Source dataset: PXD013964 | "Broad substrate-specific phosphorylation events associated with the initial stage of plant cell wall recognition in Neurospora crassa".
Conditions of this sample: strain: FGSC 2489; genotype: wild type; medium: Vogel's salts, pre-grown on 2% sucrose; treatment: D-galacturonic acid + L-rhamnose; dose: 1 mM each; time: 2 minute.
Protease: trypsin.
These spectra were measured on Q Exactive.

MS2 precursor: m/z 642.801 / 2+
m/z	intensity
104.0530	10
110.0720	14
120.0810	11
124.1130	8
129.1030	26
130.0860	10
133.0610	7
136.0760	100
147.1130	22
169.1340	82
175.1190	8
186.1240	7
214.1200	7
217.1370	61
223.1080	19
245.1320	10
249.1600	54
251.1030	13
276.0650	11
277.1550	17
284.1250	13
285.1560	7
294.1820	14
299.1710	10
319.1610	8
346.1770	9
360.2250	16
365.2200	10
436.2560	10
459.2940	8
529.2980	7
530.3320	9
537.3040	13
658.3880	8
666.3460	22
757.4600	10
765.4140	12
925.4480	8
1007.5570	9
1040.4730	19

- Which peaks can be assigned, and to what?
  imm(M)	104.0530
imm(F)	120.0810
y1-18	129.1030
y1-17	130.0860
y1	147.1130
a2	217.1370
b2	245.1320
y2-17	277.1550
y2	294.1820
y3	365.2200
y4	436.2560
y5	537.3040
y6	666.3460
y7	765.4140
y8	925.4480
y9	1040.4730

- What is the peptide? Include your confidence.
  IMDC(+57.02)VETAAFK
Assignment confidence: 0.99

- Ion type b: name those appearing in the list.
  b2.

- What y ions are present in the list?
  y1, y2, y3, y4, y5, y6, y7, y8 and y9.

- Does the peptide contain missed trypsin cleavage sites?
  Missed sites: 0.

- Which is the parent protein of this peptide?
  NADH:ubiquinone reductase (non-electrogenic) (nde-2, Q7S2Y9), residues 256 to 266.